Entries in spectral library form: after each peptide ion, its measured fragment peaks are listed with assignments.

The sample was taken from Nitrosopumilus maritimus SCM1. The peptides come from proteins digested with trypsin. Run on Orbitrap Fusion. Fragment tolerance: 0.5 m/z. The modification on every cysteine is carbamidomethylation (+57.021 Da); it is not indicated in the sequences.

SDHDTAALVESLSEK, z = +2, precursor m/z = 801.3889
```text
moz: 129.2 | intensity: 15 | assignment: y1-H2O
moz: 130.1 | intensity: 14
moz: 136.1 | intensity: 13
moz: 147.1 | intensity: 18 | assignment: y1
moz: 201.2 | intensity: 11
moz: 213.1 | intensity: 12
moz: 253.2 | intensity: 24
moz: 258.2 | intensity: 21 | assignment: y2-H2O
moz: 276.2 | intensity: 12 | assignment: y2
moz: 312.2 | intensity: 23 | assignment: a3
moz: 322.1 | intensity: 22 | assignment: b3-H2O
moz: 340.2 | intensity: 31 | assignment: b3
moz: 359.2 | intensity: 13
moz: 363.2 | intensity: 28 | assignment: y3
moz: 383.2 | intensity: 38
moz: 455.2 | intensity: 47 | assignment: b4
moz: 476.4 | intensity: 14 | assignment: y4
moz: 482.4 | intensity: 19
moz: 556.3 | intensity: 26 | assignment: b5
moz: 563.3 | intensity: 31 | assignment: y5
moz: 609.3 | intensity: 20 | assignment: b6-H2O
moz: 627.3 | intensity: 19 | assignment: b6
moz: 670.4 | intensity: 19
moz: 691.4 | intensity: 16
moz: 692.4 | intensity: 36 | assignment: y6
moz: 698.4 | intensity: 37 | assignment: b7
moz: 699.3 | intensity: 12 | assignment: b7 13C
moz: 700.4 | intensity: 100 | assignment: y13(2+)
moz: 700.9 | intensity: 41
moz: 739.3 | intensity: 19
moz: 773.5 | intensity: 16
moz: 783.5 | intensity: 16 | assignment: a8
moz: 784.0 | intensity: 11
moz: 791.5 | intensity: 37 | assignment: y7
moz: 792.0 | intensity: 12
moz: 792.5 | intensity: 67 | assignment: parent-H2O(2+)
moz: 792.9 | intensity: 49
moz: 793.5 | intensity: 12
moz: 811.4 | intensity: 36 | assignment: b8
moz: 812.4 | intensity: 13 | assignment: b8 13C
moz: 904.6 | intensity: 34 | assignment: y8
moz: 910.5 | intensity: 21 | assignment: b9
moz: 925.4 | intensity: 24
moz: 958.6 | intensity: 15 | assignment: y9-NH3
moz: 975.6 | intensity: 53 | assignment: y9
moz: 976.6 | intensity: 21 | assignment: y9 13C
moz: 1016.6 | intensity: 19
moz: 1026.5 | intensity: 43
moz: 1039.5 | intensity: 14 | assignment: b10
moz: 1046.6 | intensity: 46 | assignment: y10
moz: 1047.7 | intensity: 25 | assignment: y10 13C
moz: 1096.6 | intensity: 16
moz: 1097.5 | intensity: 31
moz: 1103.7 | intensity: 51
moz: 1104.6 | intensity: 25
moz: 1147.6 | intensity: 54 | assignment: y11
moz: 1148.7 | intensity: 21 | assignment: y11 13C
moz: 1170.6 | intensity: 16
moz: 1202.7 | intensity: 20
moz: 1203.8 | intensity: 12
moz: 1244.6 | intensity: 26
moz: 1262.7 | intensity: 61 | assignment: y12
moz: 1263.7 | intensity: 26 | assignment: y12 13C
moz: 1273.8 | intensity: 15
```
Estimated probability: 99%

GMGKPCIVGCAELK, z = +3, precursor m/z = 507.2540
```text
moz: 129.2 | intensity: 58 | assignment: y1-H2O
moz: 130.1 | intensity: 20
moz: 136.2 | intensity: 44
moz: 147.1 | intensity: 27 | assignment: y1
moz: 157.2 | intensity: 57
moz: 161.1 | intensity: 45 | assignment: a2
moz: 175.2 | intensity: 14
moz: 185.2 | intensity: 53
moz: 186.2 | intensity: 24
moz: 187.2 | intensity: 13
moz: 189.2 | intensity: 15 | assignment: b2
moz: 202.1 | intensity: 44
moz: 230.2 | intensity: 21
moz: 244.2 | intensity: 12
moz: 258.2 | intensity: 36
moz: 260.3 | intensity: 28 | assignment: y2
moz: 343.3 | intensity: 20
moz: 358.8 | intensity: 13
moz: 371.3 | intensity: 23 | assignment: y3-H2O
moz: 389.3 | intensity: 21 | assignment: y3
moz: 414.2 | intensity: 17
moz: 415.3 | intensity: 12
moz: 431.3 | intensity: 22
moz: 456.3 | intensity: 12
moz: 460.4 | intensity: 17 | assignment: y4
moz: 488.4 | intensity: 14 | assignment: y13(3+)
moz: 528.4 | intensity: 13
moz: 540.3 | intensity: 15
moz: 544.4 | intensity: 12
moz: 565.4 | intensity: 13
moz: 573.9 | intensity: 55 | assignment: y10(2+)
moz: 574.4 | intensity: 40
moz: 574.8 | intensity: 17
moz: 615.4 | intensity: 21
moz: 620.4 | intensity: 31 | assignment: y5
moz: 623.4 | intensity: 23
moz: 623.9 | intensity: 14
moz: 631.3 | intensity: 34 | assignment: b6
moz: 632.3 | intensity: 13 | assignment: b6 13C
moz: 664.5 | intensity: 12
moz: 666.4 | intensity: 38 | assignment: y12(2+)
moz: 666.9 | intensity: 29
moz: 667.4 | intensity: 16
moz: 677.5 | intensity: 100 | assignment: y6
moz: 678.4 | intensity: 33 | assignment: y6 13C
moz: 679.4 | intensity: 41
moz: 724.4 | intensity: 13
moz: 731.5 | intensity: 70
moz: 744.4 | intensity: 40 | assignment: b7
moz: 745.4 | intensity: 14 | assignment: b7 13C
moz: 751.4 | intensity: 30
moz: 752.4 | intensity: 12
moz: 776.5 | intensity: 52 | assignment: y7
moz: 777.4 | intensity: 20 | assignment: y7 13C
moz: 785.5 | intensity: 13
moz: 799.5 | intensity: 15
moz: 830.6 | intensity: 77
moz: 849.5 | intensity: 21
moz: 861.5 | intensity: 13
moz: 889.5 | intensity: 17 | assignment: y8
moz: 901.6 | intensity: 35
moz: 974.6 | intensity: 12
moz: 1146.6 | intensity: 19 | assignment: y10
moz: 1147.6 | intensity: 14 | assignment: y10 13C
```
Estimated probability: 99%

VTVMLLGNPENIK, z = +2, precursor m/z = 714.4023
```text
moz: 129.0 | intensity: 7 | assignment: y1-H2O
moz: 147.1 | intensity: 12 | assignment: y1
moz: 173.1 | intensity: 15 | assignment: a2
moz: 183.2 | intensity: 14 | assignment: b2-H2O
moz: 199.1 | intensity: 6
moz: 200.1 | intensity: 15
moz: 201.2 | intensity: 22 | assignment: b2
moz: 203.2 | intensity: 9
moz: 217.2 | intensity: 8
moz: 228.2 | intensity: 12
moz: 231.1 | intensity: 10
moz: 245.1 | intensity: 7
moz: 260.2 | intensity: 6 | assignment: y2
moz: 282.2 | intensity: 48 | assignment: b3-H2O
moz: 283.2 | intensity: 6
moz: 296.2 | intensity: 5
moz: 300.1 | intensity: 15 | assignment: b3
moz: 314.2 | intensity: 7
moz: 332.2 | intensity: 12
moz: 341.2 | intensity: 10
moz: 344.2 | intensity: 11
moz: 355.3 | intensity: 10
moz: 358.2 | intensity: 5
moz: 374.3 | intensity: 11 | assignment: y3
moz: 403.3 | intensity: 7 | assignment: a4
moz: 413.3 | intensity: 9 | assignment: b4-H2O
moz: 427.3 | intensity: 21
moz: 429.3 | intensity: 5
moz: 430.2 | intensity: 10
moz: 431.3 | intensity: 13 | assignment: b4
moz: 445.3 | intensity: 12
moz: 454.3 | intensity: 7
moz: 457.3 | intensity: 5
moz: 498.3 | intensity: 8
moz: 499.4 | intensity: 8 | assignment: y9(2+)
moz: 512.3 | intensity: 4
moz: 516.4 | intensity: 6 | assignment: a5
moz: 526.4 | intensity: 16 | assignment: b5-H2O
moz: 540.4 | intensity: 11
moz: 544.3 | intensity: 6 | assignment: b5
moz: 558.4 | intensity: 5
moz: 583.3 | intensity: 9 | assignment: y5-NH3
moz: 600.4 | intensity: 52 | assignment: y5
moz: 601.4 | intensity: 12 | assignment: y5 13C
moz: 608.3 | intensity: 7
moz: 625.3 | intensity: 7
moz: 639.4 | intensity: 7 | assignment: b6-H2O
moz: 697.4 | intensity: 6 | assignment: y6-NH3
moz: 738.4 | intensity: 6
moz: 771.4 | intensity: 100 | assignment: y7
moz: 772.4 | intensity: 30 | assignment: y7 13C
moz: 834.6 | intensity: 5
moz: 867.5 | intensity: 6 | assignment: y8-NH3
moz: 884.5 | intensity: 83 | assignment: y8
moz: 885.6 | intensity: 49 | assignment: y8 13C
moz: 886.6 | intensity: 10
moz: 997.6 | intensity: 49 | assignment: y9
moz: 998.6 | intensity: 24 | assignment: y9 13C
moz: 1128.7 | intensity: 30 | assignment: y10
moz: 1129.6 | intensity: 21 | assignment: y10 13C
moz: 1200.7 | intensity: 12
moz: 1201.8 | intensity: 7
moz: 1227.8 | intensity: 9 | assignment: y11
moz: 1228.7 | intensity: 9 | assignment: y11 13C
```
Estimated probability: 99%

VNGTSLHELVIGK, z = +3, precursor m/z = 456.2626
```text
moz: 120.1 | intensity: 16
moz: 127.1 | intensity: 14
moz: 129.2 | intensity: 44 | assignment: y1-H2O
moz: 130.2 | intensity: 27
moz: 147.2 | intensity: 35 | assignment: y1
moz: 159.1 | intensity: 13 | assignment: y3(2+)
moz: 169.2 | intensity: 27
moz: 186.2 | intensity: 34 | assignment: a2 or y2-H2O
moz: 187.2 | intensity: 13
moz: 197.2 | intensity: 19 | assignment: b2-NH3
moz: 204.2 | intensity: 100 | assignment: y2
moz: 214.2 | intensity: 19 | assignment: b2
moz: 228.2 | intensity: 13
moz: 267.2 | intensity: 11
moz: 317.3 | intensity: 54 | assignment: y3
moz: 318.3 | intensity: 12
moz: 342.2 | intensity: 15
moz: 380.3 | intensity: 10
moz: 398.3 | intensity: 27 | assignment: y7(2+) or y4-H2O
moz: 398.8 | intensity: 15
moz: 416.4 | intensity: 17 | assignment: y4
moz: 479.3 | intensity: 15
moz: 498.4 | intensity: 22 | assignment: y9(2+)
moz: 498.9 | intensity: 16
moz: 529.4 | intensity: 17 | assignment: y5
moz: 549.4 | intensity: 11
moz: 568.4 | intensity: 11
moz: 568.9 | intensity: 11
moz: 577.4 | intensity: 38 | assignment: y11(2+)
moz: 577.9 | intensity: 31
moz: 592.4 | intensity: 18
moz: 593.4 | intensity: 10
moz: 617.0 | intensity: 12
moz: 617.4 | intensity: 23
moz: 618.4 | intensity: 12
moz: 625.4 | intensity: 12
moz: 625.9 | intensity: 46
moz: 626.4 | intensity: 50
moz: 626.9 | intensity: 12
moz: 634.4 | intensity: 30 | assignment: y12(2+)
moz: 634.9 | intensity: 25
moz: 635.4 | intensity: 16
moz: 651.5 | intensity: 9
moz: 658.5 | intensity: 28 | assignment: y6
moz: 659.5 | intensity: 14 | assignment: y6 13C
moz: 679.5 | intensity: 12
moz: 722.4 | intensity: 12
moz: 738.4 | intensity: 10
moz: 739.4 | intensity: 15
moz: 795.5 | intensity: 50 | assignment: y7
moz: 796.5 | intensity: 23 | assignment: y7 13C
moz: 835.4 | intensity: 17
moz: 836.5 | intensity: 10
moz: 837.5 | intensity: 23
moz: 838.5 | intensity: 10
moz: 852.5 | intensity: 14
moz: 853.5 | intensity: 9
moz: 908.6 | intensity: 10 | assignment: y8
moz: 934.5 | intensity: 21
moz: 935.5 | intensity: 14
moz: 951.6 | intensity: 31 | assignment: b9
moz: 952.5 | intensity: 19 | assignment: b9 13C
moz: 995.6 | intensity: 15 | assignment: y9
moz: 996.6 | intensity: 13
```
Estimated probability: 99%